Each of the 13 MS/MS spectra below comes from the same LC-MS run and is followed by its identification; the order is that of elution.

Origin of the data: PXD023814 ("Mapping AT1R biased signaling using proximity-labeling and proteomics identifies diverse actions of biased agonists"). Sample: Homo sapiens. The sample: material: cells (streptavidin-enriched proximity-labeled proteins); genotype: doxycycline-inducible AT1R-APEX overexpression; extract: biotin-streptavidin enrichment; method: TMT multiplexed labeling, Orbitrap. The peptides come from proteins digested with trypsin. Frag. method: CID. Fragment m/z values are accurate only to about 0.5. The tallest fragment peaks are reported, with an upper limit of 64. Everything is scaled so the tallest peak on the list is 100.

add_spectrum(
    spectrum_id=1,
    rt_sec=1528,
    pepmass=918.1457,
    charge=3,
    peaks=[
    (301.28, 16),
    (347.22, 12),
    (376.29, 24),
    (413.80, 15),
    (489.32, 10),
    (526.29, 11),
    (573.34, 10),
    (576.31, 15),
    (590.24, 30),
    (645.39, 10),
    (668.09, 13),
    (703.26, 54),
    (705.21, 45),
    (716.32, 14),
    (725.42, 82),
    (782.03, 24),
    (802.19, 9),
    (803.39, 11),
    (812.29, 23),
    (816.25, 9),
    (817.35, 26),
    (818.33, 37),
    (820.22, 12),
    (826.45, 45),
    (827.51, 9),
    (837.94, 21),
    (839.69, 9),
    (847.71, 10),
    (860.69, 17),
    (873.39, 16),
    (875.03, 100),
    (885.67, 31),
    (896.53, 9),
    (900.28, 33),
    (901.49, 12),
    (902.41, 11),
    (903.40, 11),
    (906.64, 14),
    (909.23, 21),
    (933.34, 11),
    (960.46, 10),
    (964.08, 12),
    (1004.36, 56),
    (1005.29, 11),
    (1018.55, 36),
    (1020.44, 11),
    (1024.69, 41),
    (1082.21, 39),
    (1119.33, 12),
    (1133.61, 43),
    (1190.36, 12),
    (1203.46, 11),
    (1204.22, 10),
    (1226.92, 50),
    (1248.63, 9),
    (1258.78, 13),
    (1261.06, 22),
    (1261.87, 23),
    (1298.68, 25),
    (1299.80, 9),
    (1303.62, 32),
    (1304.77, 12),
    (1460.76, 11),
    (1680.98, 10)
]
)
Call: [+229.1629]-APAK[+229.1629]PPGSGLDLADALDDQDDGR (99%)
Fragment annotation:
ion	m/z
y3	347.22
y5	590.24
y6	705.21
y7	820.22
y8	933.34
y9	1004.36
y10	1119.33
y11	1190.36
y12	1303.62
y19^2	964.08
y22^2	1226.92
y22^3	818.33
b1	301.28
b4	826.45
b4^2	413.80
b10^2	668.09
b11^2	725.42
b12^2	782.03
b13^2	817.35
b14^2	875.03
b17^2	1024.69
b18^2	1082.21
b20^2	1203.46
b21^2	1261.06
y7-H2O	802.19
y20-H2O^2	1133.61
b11-H2O^2	716.32
b4 isotope	827.51
y9 isotope	1005.29
y12 isotope	1304.77

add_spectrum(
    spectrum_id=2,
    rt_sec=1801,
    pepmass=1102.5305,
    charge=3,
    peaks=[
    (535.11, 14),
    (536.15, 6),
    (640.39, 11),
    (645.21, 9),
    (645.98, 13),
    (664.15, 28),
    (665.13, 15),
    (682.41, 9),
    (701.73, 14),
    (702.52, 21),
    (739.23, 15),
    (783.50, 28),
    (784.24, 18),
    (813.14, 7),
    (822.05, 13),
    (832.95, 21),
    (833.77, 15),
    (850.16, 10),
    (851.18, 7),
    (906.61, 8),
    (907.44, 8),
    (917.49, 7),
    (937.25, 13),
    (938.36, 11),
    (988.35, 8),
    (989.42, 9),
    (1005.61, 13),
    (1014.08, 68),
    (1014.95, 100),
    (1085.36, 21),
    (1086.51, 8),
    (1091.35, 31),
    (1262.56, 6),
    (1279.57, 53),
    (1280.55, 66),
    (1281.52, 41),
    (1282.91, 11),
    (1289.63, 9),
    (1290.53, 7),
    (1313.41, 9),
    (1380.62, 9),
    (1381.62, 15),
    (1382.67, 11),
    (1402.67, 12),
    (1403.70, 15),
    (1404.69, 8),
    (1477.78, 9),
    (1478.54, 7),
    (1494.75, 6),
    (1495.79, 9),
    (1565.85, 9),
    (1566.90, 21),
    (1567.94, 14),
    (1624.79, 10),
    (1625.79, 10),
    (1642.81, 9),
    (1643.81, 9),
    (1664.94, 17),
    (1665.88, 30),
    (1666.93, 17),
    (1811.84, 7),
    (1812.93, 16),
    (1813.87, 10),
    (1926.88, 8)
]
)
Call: [+229.1629]-VSPSSTEADGELYVFNTPSGTSSVETQMR (90%)
Fragment annotation:
ion	m/z
y4	535.11
y5	664.15
y7	850.16
y8	937.25
y12	1279.57
y12^2	640.39
y13	1380.62
y14	1494.75
b7	917.49
b8	988.35
b11	1289.63
b12	1402.67
b13	1565.85
b13^2	783.50
b14	1664.94
b14^2	832.95
b15	1811.84
b15^2	906.61
b17^2	1014.08
y12-NH3	1262.56
y15-NH3^2	813.14
b9-H2O	1085.36
y4 isotope	536.15
y5 isotope	665.13
y7 isotope	851.18
b9-H2O isotope	1086.51
b11 isotope	1290.53

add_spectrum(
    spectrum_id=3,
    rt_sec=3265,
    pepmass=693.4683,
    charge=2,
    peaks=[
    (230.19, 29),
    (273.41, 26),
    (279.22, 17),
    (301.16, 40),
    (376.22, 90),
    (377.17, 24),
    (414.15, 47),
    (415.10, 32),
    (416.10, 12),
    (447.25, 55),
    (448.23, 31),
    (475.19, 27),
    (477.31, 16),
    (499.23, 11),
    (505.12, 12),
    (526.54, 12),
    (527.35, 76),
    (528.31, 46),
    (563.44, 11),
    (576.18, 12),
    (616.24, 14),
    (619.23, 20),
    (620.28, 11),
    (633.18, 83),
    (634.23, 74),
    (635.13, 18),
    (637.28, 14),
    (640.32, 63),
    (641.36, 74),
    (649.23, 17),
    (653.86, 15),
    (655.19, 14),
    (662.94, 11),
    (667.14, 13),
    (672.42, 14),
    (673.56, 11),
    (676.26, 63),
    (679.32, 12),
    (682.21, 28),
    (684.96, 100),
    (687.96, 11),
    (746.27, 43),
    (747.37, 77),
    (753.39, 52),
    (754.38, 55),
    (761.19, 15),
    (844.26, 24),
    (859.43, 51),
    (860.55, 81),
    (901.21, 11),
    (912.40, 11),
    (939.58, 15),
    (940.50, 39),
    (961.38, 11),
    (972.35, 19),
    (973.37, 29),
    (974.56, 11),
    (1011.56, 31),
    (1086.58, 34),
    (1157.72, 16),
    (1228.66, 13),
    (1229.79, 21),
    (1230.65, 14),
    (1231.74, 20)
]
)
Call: [+229.1629]-ALIIIWAK[+229.1629] (99%)
Fragment annotation:
ion	m/z
y1	376.22
y2	447.25
y3	633.18
y4	746.27
y5	859.43
y6	972.35
b1	301.16
b2	414.15
b3	527.35
b4	640.32
b5	753.39
b6	939.58
y3-NH3	616.24
a3	499.23
y1 isotope	377.17

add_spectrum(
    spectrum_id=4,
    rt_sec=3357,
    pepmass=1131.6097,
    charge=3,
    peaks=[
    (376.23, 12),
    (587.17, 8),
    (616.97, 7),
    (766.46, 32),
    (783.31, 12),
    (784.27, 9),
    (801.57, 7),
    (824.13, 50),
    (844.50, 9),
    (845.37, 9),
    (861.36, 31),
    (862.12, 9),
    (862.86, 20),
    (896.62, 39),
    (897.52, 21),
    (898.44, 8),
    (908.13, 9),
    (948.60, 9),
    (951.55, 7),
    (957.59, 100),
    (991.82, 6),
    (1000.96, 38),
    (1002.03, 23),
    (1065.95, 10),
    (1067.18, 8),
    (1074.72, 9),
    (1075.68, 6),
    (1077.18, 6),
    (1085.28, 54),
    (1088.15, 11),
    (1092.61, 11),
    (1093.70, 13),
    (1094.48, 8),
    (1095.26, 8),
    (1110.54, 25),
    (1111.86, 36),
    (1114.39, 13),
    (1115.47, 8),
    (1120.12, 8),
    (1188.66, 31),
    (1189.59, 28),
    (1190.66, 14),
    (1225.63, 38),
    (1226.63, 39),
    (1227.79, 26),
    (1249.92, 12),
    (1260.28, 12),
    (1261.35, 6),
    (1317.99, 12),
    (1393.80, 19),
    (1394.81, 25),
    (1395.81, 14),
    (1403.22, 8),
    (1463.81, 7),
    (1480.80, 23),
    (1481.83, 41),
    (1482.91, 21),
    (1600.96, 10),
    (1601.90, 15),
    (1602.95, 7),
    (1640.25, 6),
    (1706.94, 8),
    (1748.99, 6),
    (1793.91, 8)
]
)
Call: [+229.1629]-EDLPVITIDPASPQSPESVDLVNEELK[+229.1629] (99%)
Fragment annotation:
ion	m/z
y1	376.23
y5	861.36
y8	1188.66
y12	1600.96
b3	587.17
b5	783.31
b6	896.62
b8	1110.54
b9	1225.63
b11	1393.80
b12	1480.80
y24-H2O^2	1394.81
b8-H2O	1092.61
b12-NH3	1463.81
y16^2 or b17-H2O^2	1000.96
b6 isotope	897.52
y8 isotope	1189.59

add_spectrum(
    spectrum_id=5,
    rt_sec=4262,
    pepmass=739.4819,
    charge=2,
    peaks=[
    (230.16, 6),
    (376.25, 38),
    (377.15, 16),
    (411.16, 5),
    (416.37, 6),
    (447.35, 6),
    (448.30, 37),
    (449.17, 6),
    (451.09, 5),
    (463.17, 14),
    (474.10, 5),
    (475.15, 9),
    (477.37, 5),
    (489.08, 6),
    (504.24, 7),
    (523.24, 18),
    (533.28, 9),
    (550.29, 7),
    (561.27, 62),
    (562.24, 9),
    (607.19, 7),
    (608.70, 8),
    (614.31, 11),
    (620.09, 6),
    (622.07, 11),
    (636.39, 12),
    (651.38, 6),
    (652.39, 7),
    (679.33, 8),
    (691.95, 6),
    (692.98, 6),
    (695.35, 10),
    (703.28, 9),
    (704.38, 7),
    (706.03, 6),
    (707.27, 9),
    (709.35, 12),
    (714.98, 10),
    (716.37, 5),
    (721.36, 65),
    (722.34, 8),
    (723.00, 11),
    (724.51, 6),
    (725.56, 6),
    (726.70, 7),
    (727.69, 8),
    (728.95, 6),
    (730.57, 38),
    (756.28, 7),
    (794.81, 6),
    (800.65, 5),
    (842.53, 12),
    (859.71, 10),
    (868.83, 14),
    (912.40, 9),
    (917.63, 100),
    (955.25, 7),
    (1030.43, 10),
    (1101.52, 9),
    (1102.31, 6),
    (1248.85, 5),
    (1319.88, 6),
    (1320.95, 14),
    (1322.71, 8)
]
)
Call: [+229.1629]-FALPALLFK[+229.1629] (99%)
Fragment annotation:
ion	m/z
y1	376.25
y2	523.24
y3	636.39
y6	917.63
y7	1030.43
y8	1101.52
b2	448.30
b3	561.27
b6	842.53
a3	533.28
parent-H2O^2	730.57
b2 isotope	449.17
b3 isotope	562.24

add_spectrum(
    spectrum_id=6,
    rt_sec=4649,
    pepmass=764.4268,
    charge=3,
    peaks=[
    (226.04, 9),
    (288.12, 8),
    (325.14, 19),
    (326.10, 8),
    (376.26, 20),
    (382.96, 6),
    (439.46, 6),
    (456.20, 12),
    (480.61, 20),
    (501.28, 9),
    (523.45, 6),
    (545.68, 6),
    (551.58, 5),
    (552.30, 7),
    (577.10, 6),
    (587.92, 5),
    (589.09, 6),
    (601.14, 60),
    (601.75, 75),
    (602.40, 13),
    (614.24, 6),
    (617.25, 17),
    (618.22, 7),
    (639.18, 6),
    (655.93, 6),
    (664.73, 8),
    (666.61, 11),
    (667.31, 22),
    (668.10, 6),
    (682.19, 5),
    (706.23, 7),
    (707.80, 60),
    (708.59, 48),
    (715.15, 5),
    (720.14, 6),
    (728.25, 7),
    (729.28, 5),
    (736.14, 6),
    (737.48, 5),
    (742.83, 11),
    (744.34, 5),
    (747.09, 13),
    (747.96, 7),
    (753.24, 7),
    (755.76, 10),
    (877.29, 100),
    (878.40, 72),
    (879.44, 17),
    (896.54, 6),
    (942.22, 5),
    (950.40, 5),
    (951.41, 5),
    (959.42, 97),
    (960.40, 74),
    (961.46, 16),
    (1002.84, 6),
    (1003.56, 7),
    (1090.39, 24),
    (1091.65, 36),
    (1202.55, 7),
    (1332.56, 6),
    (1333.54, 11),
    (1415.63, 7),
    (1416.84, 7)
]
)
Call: [+229.1629]-C[+57.0215]VQFLPQVMPTFLNVIR (99%)
Fragment annotation:
ion	m/z
y2	288.12
y4	501.28
y5	614.24
y8	959.42
y8^2	480.61
y9	1090.39
y9^2	545.68
y12^2	707.80
b3	617.25
b5	877.29
b8^2	601.75
b9	1332.56
b9^2	667.31
b10^2	715.15
y6-NH3	744.34
b4-NH3	747.09
b10-H2O^2	706.23
a3	589.09
y13-NH3^2 or y13-H2O^2	755.76
b3 isotope	618.22
b4-NH3 isotope	747.96
b5 isotope	878.40
y8 isotope	960.40

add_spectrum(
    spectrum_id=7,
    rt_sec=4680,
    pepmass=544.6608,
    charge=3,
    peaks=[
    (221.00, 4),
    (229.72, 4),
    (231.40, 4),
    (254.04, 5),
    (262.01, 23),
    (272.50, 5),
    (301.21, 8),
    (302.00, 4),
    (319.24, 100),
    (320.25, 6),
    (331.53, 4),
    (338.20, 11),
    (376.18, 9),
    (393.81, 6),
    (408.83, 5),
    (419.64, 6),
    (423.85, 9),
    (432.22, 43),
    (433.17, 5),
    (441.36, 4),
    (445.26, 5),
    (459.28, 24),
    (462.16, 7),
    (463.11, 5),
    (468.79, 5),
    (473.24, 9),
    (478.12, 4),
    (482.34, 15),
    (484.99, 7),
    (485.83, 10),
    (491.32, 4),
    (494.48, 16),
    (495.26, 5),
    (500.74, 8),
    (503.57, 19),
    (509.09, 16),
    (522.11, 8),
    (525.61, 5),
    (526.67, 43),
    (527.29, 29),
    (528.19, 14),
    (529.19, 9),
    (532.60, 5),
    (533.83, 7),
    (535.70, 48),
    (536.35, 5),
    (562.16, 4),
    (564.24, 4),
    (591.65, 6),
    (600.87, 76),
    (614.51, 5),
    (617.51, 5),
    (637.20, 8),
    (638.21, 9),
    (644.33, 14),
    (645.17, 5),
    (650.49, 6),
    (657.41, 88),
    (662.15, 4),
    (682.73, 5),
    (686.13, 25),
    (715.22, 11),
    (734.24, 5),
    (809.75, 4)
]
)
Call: [+229.1629]-FGLEGIAAVLLGSR (90%)
Fragment annotation:
ion	m/z
y2	262.01
y3	319.24
y4	432.22
y6	644.33
y8^2	393.81
b6^2	423.85
b7^2	459.28
b10^2	600.87
b11^2	657.41
b12^2	686.13
y5-H2O	527.29
b8-H2O^2	485.83
y7 or b5-H2O	715.22
y4 isotope	433.17
y6 isotope	645.17

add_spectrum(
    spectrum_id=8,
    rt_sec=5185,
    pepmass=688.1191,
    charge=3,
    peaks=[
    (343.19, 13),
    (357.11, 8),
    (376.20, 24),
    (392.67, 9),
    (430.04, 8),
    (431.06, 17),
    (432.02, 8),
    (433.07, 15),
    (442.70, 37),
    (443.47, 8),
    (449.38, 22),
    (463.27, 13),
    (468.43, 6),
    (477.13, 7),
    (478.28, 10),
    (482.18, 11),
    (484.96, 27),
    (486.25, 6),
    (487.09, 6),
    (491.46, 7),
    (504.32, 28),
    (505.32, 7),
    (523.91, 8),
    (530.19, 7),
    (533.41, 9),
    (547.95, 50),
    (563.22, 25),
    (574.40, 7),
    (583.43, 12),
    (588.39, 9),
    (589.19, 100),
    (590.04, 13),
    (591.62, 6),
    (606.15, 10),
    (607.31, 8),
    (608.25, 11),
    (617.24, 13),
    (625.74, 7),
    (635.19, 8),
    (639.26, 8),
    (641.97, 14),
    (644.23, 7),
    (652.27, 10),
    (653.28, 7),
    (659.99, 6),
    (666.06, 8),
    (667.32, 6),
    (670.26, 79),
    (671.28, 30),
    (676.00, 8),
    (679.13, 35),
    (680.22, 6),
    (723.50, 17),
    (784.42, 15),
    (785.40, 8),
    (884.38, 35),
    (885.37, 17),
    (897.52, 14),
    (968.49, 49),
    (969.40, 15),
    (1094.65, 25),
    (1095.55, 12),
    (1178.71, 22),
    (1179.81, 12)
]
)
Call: [+229.1629]-LLSQLLAPLPGLLQK[+229.1629] (99%)
Fragment annotation:
ion	m/z
y1	376.20
y2	504.32
y3	617.24
y6	884.38
y6^2	442.70
y8	1094.65
y8^2	547.95
y9^2	583.43
b1	343.19
b5	784.42
b6	897.52
b7	968.49
b7^2	484.96
b8^2	533.41
b9	1178.71
b11^2	667.32
b12^2	723.50
y2-H2O	486.25
y9-H2O^2	574.40
y2 isotope	505.32
b5 isotope	785.40
y6 isotope	885.37
b7 isotope	969.40
y8 isotope	1095.55
b9 isotope	1179.81

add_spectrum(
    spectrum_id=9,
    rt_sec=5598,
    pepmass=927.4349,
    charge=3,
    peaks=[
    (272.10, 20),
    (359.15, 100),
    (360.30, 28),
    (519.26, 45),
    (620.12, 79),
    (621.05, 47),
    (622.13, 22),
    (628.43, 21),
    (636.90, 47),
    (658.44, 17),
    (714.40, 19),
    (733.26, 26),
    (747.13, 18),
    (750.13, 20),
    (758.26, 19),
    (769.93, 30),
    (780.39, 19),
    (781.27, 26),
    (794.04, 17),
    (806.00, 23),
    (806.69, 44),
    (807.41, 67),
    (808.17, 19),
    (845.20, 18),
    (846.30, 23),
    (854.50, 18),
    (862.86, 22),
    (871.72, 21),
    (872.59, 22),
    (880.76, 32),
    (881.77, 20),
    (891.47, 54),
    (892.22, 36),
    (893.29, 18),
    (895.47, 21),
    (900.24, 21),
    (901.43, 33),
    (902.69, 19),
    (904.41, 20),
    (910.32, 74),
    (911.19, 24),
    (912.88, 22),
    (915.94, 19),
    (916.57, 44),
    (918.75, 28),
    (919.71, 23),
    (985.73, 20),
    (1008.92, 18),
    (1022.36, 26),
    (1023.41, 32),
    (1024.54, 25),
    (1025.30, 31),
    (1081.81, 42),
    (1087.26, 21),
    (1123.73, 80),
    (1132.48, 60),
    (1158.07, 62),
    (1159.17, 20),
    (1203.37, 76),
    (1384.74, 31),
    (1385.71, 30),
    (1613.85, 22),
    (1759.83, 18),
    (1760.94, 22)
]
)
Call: [+229.1629]-C[+57.0215]PSC[+57.0215]FYNLLNLFC[+57.0215]ELTC[+57.0215]SPR (99%)
Fragment annotation:
ion	m/z
y2	272.10
y3	359.15
y4	519.26
y5	620.12
y6	733.26
y8	1022.36
b9	1384.74
b10^2	750.13
b11^2	806.69
y3 isotope	360.30
b9 isotope	1385.71

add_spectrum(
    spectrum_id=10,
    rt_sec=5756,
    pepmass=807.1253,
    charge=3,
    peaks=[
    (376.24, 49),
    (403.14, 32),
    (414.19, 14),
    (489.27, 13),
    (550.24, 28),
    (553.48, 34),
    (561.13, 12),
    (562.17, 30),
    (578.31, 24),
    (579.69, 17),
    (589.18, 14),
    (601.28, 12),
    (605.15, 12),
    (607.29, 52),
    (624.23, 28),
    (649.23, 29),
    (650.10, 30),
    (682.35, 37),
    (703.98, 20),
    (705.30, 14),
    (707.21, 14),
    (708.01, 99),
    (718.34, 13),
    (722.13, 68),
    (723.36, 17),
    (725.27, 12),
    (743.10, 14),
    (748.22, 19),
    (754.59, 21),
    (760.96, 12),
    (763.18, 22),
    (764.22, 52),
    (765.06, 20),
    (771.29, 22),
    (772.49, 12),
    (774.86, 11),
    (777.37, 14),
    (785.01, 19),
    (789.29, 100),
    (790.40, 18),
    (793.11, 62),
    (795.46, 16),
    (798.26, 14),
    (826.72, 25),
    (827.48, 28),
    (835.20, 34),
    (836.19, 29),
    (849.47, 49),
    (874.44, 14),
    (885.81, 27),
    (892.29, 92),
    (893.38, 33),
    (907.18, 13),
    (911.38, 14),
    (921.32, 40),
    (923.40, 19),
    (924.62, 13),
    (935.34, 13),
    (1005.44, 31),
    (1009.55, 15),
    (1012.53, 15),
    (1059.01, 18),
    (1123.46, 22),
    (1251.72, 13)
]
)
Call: [+229.1629]-ALPLWLSLQYLGLDGFVER (99%)
Fragment annotation:
ion	m/z
y3	403.14
y4	550.24
y5	607.29
y6	722.13
y7	835.20
y8	892.29
y9	1005.44
y11^2	649.23
b2	414.19
b4	624.23
b6	923.40
b9	1251.72
b10^2	708.01
b11^2	764.22
b12^2	793.11
b13^2	849.47
b14^2	907.18
b15^2	935.34
y5-H2O	589.18
y12^2 or y6-NH3	705.30
b8 or b18^2	1123.46
y8 isotope	893.38

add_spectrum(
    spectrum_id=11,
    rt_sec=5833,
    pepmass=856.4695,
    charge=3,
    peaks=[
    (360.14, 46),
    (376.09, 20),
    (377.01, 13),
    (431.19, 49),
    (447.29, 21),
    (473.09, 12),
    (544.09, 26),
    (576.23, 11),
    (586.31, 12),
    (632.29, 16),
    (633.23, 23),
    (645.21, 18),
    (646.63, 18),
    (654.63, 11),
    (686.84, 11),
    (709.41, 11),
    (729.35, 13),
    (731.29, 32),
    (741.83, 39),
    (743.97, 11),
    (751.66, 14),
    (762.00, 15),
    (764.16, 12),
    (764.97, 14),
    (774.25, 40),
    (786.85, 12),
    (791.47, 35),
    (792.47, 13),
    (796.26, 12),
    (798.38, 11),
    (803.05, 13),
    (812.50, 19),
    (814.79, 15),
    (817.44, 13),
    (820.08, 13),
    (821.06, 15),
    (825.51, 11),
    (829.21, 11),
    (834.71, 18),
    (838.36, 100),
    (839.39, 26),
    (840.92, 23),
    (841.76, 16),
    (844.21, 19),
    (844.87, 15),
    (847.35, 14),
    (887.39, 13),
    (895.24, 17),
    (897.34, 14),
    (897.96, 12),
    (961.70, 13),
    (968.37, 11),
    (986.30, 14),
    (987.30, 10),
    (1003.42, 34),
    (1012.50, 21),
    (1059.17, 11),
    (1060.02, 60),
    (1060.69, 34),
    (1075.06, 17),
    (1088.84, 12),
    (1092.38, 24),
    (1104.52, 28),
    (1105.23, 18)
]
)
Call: [+229.1629]-LAVDTDTFSFGVVVLETLAGQR (90%)
Fragment annotation:
ion	m/z
y3	360.14
y4	431.19
y5	544.09
y6	645.21
y7	774.25
y8	887.39
y9	986.30
b5	729.35
b6	844.21
b8	1092.38
b12^2	741.83
b13^2	791.47
b14^2	840.92
b15^2	897.34
b17^2	1012.50
y9-H2O	968.37
b17-H2O^2	1003.42
b18-H2O^2	1060.02
y9 isotope	987.30

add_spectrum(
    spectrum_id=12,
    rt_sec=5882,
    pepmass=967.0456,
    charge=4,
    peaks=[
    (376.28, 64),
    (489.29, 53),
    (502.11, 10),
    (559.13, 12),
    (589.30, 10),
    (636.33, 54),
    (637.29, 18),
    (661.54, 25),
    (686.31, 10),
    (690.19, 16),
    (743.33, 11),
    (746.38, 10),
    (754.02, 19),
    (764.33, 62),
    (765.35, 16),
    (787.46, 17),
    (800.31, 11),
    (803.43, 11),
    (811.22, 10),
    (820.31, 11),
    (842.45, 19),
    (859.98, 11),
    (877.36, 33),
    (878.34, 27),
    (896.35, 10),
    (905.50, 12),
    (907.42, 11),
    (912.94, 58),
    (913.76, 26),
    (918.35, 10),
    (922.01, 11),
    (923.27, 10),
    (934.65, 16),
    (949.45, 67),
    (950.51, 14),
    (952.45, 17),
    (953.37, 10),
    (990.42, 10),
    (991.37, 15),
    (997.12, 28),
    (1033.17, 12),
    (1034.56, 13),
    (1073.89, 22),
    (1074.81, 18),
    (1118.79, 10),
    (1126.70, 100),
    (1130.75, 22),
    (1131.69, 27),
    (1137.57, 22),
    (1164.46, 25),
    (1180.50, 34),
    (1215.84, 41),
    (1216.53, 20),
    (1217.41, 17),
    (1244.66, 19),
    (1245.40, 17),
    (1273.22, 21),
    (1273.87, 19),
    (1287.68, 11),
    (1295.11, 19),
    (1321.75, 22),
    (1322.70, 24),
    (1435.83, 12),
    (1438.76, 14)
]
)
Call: [+229.1629]-LSIMSIENC[+57.0215]PLSHLPPQIVAGGPSFIIQFLK[+229.1629] (99%)
Fragment annotation:
ion	m/z
y1	376.28
y2	489.29
y3	636.33
y4	764.33
y5	877.36
y6	990.42
y7	1137.57
y9	1321.75
y9^2	661.54
y11	1435.83
y12^2	754.02
y13^2	803.43
y14^2	859.98
y22^2	1295.11
b14^2	912.94
b17^2	1073.89
b18^2	1130.75
b19^2	1180.50
b20^2	1215.84
y4-H2O	746.38
b5-H2O	743.33
b15-H2O^2	952.45
y3 isotope	637.29
y4 isotope	765.35

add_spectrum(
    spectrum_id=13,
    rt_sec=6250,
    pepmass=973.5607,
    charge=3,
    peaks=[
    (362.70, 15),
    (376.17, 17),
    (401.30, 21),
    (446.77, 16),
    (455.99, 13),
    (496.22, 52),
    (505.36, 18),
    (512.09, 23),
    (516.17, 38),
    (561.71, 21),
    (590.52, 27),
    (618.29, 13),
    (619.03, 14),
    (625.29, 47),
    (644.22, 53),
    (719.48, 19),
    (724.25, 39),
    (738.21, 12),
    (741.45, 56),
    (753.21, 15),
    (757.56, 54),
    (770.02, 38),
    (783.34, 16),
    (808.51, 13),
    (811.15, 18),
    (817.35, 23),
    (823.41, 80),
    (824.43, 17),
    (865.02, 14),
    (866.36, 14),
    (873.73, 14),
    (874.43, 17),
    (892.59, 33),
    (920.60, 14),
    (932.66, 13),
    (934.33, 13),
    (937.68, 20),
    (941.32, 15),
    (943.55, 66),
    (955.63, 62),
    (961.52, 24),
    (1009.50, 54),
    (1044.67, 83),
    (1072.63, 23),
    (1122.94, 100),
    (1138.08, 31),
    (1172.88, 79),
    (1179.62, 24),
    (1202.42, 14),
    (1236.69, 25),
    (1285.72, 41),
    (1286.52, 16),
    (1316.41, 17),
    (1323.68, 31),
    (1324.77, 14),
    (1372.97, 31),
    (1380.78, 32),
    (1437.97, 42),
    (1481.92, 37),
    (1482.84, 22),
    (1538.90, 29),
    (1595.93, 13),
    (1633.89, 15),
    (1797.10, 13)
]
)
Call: [+229.1629]-APNLVVSVLGGSGGPVLQTWLQDLLR (99%)
Fragment annotation:
ion	m/z
y3	401.30
y4	516.17
y5	644.22
y6	757.56
y7	943.55
y8	1044.67
y9	1172.88
y10	1285.72
y12	1481.92
y12^2	741.45
y13	1538.90
y13^2	770.02
y14	1595.93
y17	1797.10
y18^2	955.63
b3	512.09
b4	625.29
b5	724.25
b6	823.41
b7^2	455.99
b8	1009.50
b8^2	505.36
b9	1122.94
b10	1179.62
b10^2	590.52
b11	1236.69
b11^2	619.03
b12	1323.68
b13	1380.78
b14	1437.97
b14^2	719.48
b16	1633.89
b16^2	817.35
b17^2	874.43
b21^2	1138.08
b22^2	1202.42
b24^2	1316.41
b25^2	1372.97
b7-H2O	892.59
b16-H2O^2	808.51
b17-H2O^2	865.02
b20-H2O^2	1072.63
b6 isotope	824.43
y10 isotope	1286.52
b12 isotope	1324.77
y12 isotope	1482.84